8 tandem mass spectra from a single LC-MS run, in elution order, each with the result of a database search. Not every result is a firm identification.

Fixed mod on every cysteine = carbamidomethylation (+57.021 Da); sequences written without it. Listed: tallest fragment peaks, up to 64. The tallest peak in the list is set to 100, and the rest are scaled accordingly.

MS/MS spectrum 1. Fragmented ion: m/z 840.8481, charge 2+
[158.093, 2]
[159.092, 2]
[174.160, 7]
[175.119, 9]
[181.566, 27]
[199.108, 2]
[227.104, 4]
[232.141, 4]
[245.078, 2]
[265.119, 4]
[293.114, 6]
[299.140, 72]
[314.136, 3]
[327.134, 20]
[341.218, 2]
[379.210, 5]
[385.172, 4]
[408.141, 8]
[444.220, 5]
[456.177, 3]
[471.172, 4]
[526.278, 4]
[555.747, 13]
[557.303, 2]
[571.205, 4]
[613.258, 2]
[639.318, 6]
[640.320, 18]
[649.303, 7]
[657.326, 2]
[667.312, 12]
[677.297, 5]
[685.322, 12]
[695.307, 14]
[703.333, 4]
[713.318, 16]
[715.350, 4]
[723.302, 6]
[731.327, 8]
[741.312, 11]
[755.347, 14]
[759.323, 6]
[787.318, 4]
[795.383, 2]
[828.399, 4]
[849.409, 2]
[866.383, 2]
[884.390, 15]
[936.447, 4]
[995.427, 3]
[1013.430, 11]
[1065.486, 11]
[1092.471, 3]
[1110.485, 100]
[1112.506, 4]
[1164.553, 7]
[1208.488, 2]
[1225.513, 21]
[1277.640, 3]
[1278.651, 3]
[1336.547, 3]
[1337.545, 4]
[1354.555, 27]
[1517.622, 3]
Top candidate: YYEDPEEDNFGFR (confident, 99%)
Modifications: none; Calculated monoisotopic mass: 1679.6740 Da; Mass error: +4.6 ppm; Share of listed intensity explained: 65%; Organism: Saccharomyces cerevisiae; Neutral mass: 1679.682 Da
What each peak is: 158.093 [y1-17] | 175.119 [y1] | 199.108 [internal-PE-28] | 227.104 [internal-PE] | 245.078 [internal-ED] | 265.119 [internal-YE-28] | 293.114 [internal-YE] | 299.140 [a2] | 327.134 [b2] | 379.210 [y3] | 408.141 [internal-YED] | 456.177 [b3] | 471.172 [internal-EDPE] | 526.278 [y4] | 555.747 [y9(2+)] | 571.205 [b4] | 613.258 [y10(2+)] | 640.320 [y5] | 755.347 [y6] | 866.383 [y7-18] | 884.390 [y7] | 995.427 [y8-18] | 1013.430 [y8] | 1092.471 [y9-18] | 1110.485 [y9] | 1208.488 [y10-17] | 1225.513 [y10] | 1336.547 [y11-18] | 1337.545 [y11-18 M+1] | 1354.555 [y11] | 1517.622 [y12]

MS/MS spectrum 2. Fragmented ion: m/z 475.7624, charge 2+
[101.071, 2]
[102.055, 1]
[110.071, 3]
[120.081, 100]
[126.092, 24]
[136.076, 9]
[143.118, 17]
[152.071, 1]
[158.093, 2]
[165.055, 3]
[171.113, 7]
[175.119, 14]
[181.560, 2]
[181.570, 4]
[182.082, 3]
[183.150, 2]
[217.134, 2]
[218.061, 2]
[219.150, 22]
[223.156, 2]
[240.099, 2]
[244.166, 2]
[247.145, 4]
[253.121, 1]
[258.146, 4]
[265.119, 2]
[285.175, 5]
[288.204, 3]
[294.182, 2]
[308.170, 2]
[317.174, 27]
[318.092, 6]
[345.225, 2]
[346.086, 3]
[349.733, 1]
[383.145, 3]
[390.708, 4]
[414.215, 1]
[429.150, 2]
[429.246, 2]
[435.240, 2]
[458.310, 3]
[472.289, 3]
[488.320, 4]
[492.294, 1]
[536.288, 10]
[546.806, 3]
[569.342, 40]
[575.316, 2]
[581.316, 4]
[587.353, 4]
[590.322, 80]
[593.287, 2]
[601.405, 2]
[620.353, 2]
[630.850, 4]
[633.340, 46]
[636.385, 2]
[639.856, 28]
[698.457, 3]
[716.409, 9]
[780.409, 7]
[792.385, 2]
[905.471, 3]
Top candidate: GLFPTM[Oxidation]IR (tentative, 50%) / GLFPTM[Oxidation]LR (tentative, 50%)
Neutral mass: 949.510 Da
What each peak is for the leading candidate: 120.081 [immonium F] | 143.118 [a2] | 158.093 [y1-17] | 171.113 [b2] | 175.119 [y1] | 285.175 [y5-64(2+)] | 288.204 [y2] | 308.170 [y5-18(2+)] | 317.174 [y5(2+)] | 390.708 [y6(2+)] | 435.240 [y3] | 472.289 [y4-64] | 536.288 [y4] | 569.342 [y5-64] | 633.340 [y5] | 716.409 [y6-64] | 780.409 [y6]

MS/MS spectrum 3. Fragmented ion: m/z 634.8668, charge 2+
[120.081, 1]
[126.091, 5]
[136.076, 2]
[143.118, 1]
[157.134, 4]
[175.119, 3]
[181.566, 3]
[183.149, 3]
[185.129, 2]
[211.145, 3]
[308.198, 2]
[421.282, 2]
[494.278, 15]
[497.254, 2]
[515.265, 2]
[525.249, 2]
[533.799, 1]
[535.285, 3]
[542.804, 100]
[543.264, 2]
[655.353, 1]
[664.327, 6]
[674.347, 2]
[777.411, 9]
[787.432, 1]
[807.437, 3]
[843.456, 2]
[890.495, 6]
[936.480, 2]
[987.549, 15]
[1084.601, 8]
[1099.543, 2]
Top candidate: AIPPLLESTATR (confident, 99%)
Modifications: none; Calculated monoisotopic mass: 1267.7136 Da; Mass error: +4.3 ppm; Share of listed intensity explained: 84%; Organism: Saccharomyces cerevisiae; Neutral mass: 1267.719 Da
What each peak is: 157.134 [a2] | 175.119 [y1] | 183.149 [internal-IP-28] | 185.129 [b2] | 211.145 [internal-IP] | 308.198 [internal-IPP] | 421.282 [internal-IPPL] | 494.278 [y9(2+)] | 533.799 [y10-18(2+)] | 535.285 [y5] | 542.804 [y10(2+)] | 664.327 [y6] | 777.411 [y7] | 890.495 [y8] | 987.549 [y9] | 1084.601 [y10]

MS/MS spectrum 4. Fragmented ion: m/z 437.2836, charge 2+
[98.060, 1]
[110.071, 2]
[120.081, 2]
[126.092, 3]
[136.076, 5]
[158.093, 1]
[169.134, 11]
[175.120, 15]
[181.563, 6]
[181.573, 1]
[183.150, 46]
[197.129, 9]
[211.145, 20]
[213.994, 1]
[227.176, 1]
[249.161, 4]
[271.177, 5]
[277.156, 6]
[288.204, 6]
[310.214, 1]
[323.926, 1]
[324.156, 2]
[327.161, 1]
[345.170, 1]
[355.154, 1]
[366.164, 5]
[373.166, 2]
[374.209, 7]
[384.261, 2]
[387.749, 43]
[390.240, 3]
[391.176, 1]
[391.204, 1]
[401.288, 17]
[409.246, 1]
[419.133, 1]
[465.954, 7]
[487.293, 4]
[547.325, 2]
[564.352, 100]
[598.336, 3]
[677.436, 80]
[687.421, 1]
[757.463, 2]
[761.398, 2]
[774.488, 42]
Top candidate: VPLYLIR (confident, 99%)
Modifications: none; Calculated monoisotopic mass: 872.5484 Da; Mass error: +4.9 ppm; Share of listed intensity explained: 90%; Organism: Saccharomyces cerevisiae; Neutral mass: 872.553 Da
What each peak is: 136.076 [immonium Y] | 158.093 [y1-17] | 169.134 [a2] | 175.120 [y1] | 183.150 [internal-PL-28] | 197.129 [b2] | 211.145 [internal-PL] | 227.176 [internal-LI] | 249.161 [internal-LY-28] | 271.177 [y2-17] | 277.156 [internal-LY] | 288.204 [y2] | 310.214 [b3] | 374.209 [internal-PLY] | 384.261 [y3-17] | 387.749 [y6(2+)] | 390.240 [internal-LYL] | 401.288 [y3] | 487.293 [internal-PLYL] | 547.325 [y4-17] | 564.352 [y4] | 677.436 [y5] | 757.463 [y6-17] | 774.488 [y6]

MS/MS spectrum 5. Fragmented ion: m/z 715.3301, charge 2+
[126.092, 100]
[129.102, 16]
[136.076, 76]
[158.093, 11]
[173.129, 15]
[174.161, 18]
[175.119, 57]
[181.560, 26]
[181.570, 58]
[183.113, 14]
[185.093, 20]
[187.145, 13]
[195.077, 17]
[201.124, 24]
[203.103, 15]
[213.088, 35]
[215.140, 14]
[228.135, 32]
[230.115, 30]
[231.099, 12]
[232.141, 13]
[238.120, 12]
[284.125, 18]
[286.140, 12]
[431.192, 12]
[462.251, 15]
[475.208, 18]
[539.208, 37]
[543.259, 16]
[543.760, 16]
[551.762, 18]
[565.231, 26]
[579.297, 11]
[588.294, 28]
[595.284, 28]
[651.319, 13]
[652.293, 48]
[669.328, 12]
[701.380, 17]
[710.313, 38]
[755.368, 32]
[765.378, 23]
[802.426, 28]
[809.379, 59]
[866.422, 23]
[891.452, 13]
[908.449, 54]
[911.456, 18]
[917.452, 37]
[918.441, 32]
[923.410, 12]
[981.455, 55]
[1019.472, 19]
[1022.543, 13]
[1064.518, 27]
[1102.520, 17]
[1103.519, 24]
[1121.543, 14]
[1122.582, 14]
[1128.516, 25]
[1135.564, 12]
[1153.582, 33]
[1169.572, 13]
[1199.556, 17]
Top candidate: ETAFDTLICM[Oxidation]GR (confident, 99%)
Modifications: oxidation on M10; Calculated monoisotopic mass: 1428.6377 Da; Mass error: +5.5 ppm; Share of listed intensity explained: 36%; Organism: Saccharomyces cerevisiae; Neutral mass: 1428.646 Da
What each peak is: 158.093 [y1-17] | 175.119 [y1] | 203.103 [a2] | 213.088 [b2-18] | 231.099 [b2] | 232.141 [y2] | 284.125 [b3-18] | 431.192 [b4-18] | 475.208 [y4-64] | 539.208 [y4] | 588.294 [y5-64] | 652.293 [y5] | 701.380 [y6-64] | 765.378 [y6] | 802.426 [y7-64] | 866.422 [y7] | 891.452 [b8] | 917.452 [y8-64] | 981.455 [y8] | 1064.518 [y9-64] | 1128.516 [y9] | 1135.564 [y10-64] | 1199.556 [y10]

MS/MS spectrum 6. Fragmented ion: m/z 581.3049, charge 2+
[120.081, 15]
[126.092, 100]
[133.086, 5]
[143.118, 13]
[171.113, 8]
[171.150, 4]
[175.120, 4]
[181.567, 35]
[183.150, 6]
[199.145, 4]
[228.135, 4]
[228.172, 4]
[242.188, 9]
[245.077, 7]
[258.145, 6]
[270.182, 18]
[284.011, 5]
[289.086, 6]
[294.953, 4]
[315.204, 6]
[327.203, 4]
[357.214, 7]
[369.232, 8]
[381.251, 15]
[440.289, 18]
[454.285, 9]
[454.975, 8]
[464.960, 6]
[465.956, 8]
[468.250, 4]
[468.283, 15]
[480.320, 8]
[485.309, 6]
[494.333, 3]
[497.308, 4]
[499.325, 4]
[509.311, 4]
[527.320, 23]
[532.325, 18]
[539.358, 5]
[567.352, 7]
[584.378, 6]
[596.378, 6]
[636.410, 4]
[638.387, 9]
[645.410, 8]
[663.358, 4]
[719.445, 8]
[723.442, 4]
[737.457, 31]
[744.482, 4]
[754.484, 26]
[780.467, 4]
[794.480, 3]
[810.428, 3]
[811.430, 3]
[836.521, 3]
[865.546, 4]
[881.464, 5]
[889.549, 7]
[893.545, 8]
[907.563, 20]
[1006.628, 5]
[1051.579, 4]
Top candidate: [Acetyl]-MDEVLPLFR (fairly confident, 90%)
Modifications: acetylation on the N-terminus; Calculated monoisotopic mass: 1160.5900 Da; Mass error: +4.5 ppm; Share of listed intensity explained: 9%; Organism: Saccharomyces cerevisiae; Neutral mass: 1160.595 Da
What each peak is: 120.081 [immonium F] | 175.120 [y1] | 289.086 [b2] | 532.325 [y4] | 645.410 [y5] | 744.482 [y6]

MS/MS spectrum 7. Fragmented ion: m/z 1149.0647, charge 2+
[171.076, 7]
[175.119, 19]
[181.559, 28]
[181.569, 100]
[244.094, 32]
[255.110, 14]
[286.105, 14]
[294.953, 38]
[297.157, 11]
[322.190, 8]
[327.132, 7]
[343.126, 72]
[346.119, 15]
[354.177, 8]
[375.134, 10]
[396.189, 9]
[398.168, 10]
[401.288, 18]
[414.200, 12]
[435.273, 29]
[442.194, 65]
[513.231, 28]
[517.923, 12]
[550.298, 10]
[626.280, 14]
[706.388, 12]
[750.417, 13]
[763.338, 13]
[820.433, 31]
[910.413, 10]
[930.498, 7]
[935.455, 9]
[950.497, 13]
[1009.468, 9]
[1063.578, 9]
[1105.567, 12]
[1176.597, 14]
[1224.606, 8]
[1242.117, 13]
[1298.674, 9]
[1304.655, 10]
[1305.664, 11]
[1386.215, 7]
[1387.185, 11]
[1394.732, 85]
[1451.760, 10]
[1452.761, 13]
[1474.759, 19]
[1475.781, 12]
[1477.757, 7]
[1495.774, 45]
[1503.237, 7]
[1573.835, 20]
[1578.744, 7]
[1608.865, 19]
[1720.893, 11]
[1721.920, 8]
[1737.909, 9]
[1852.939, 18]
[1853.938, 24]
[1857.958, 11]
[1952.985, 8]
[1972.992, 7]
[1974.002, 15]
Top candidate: ANCVDEITPSFIAEAYDLLR (confident, 99%)
Modifications: only the fixed ones; Calculated monoisotopic mass: 2296.1045 Da; Mass error: +4.5 ppm; Share of listed intensity explained: 26%; Organism: Saccharomyces cerevisiae; Neutral mass: 2296.115 Da
What each peak is: 175.119 [y1] | 346.119 [b3] | 375.134 [internal-CVD] | 401.288 [y3] | 750.417 [y6] | 950.497 [y8] | 1063.578 [y9] | 1394.732 [y12] | 1495.774 [y13] | 1608.865 [y14] | 1720.893 [y15-17] | 1737.909 [y15] | 1852.939 [y16] | 1853.938 [y16 M+1]

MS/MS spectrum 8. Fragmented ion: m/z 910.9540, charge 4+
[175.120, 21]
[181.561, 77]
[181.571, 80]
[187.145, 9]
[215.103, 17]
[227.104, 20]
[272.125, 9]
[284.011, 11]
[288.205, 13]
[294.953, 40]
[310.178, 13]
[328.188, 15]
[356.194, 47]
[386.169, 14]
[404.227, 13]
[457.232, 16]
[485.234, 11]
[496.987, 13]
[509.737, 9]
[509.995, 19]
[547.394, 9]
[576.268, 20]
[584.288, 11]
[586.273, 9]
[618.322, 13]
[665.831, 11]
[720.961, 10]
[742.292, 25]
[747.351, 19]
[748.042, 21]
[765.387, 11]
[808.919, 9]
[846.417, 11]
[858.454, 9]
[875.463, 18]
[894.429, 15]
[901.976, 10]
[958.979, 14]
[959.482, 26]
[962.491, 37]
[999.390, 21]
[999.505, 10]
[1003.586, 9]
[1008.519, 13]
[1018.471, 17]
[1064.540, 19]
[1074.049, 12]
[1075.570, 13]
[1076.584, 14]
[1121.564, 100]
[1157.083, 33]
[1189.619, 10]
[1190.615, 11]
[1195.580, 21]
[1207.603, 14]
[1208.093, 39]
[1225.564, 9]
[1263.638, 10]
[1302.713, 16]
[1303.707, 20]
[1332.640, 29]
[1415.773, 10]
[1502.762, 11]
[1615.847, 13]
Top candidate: [Acetyl]-ATLEELDAQTLPGDDELDQEILNLSTQELQTR (fairly confident, 90%)
Modifications: acetylation on the N-terminus; Calculated monoisotopic mass: 3639.7639 Da; Mass error: +6.3 ppm; Share of listed intensity explained: 21%; Organism: Saccharomyces cerevisiae; Neutral mass: 3639.787 Da
What each peak is: 175.120 [y1] | 215.103 [b2] | 310.178 [b3-18] | 328.188 [b3] | 404.227 [y3] | 457.232 [b4] | 586.273 [b5] | 875.463 [y7] | 962.491 [y8] | 1064.540 [y18-17(2+)] | 1075.570 [y9] | 1189.619 [y10] | 1190.615 [y10 M+1] | 1207.603 [y21(2+)] | 1302.713 [y11] | 1303.707 [y11 M+1]

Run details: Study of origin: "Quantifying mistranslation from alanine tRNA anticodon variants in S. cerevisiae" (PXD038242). The specimen is from Saccharomyces cerevisiae. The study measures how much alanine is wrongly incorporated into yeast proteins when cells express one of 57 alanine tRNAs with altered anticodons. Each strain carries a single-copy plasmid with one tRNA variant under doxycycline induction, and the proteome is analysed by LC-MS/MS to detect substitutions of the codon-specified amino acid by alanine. Recorded for this sample: material: cells; medium: medium lacking leucine and uracil. The protein sample was treated with trypsin for digestion. Tandem mass spectra were obtained on Orbitrap Eclipse by means of HCD fragmentation.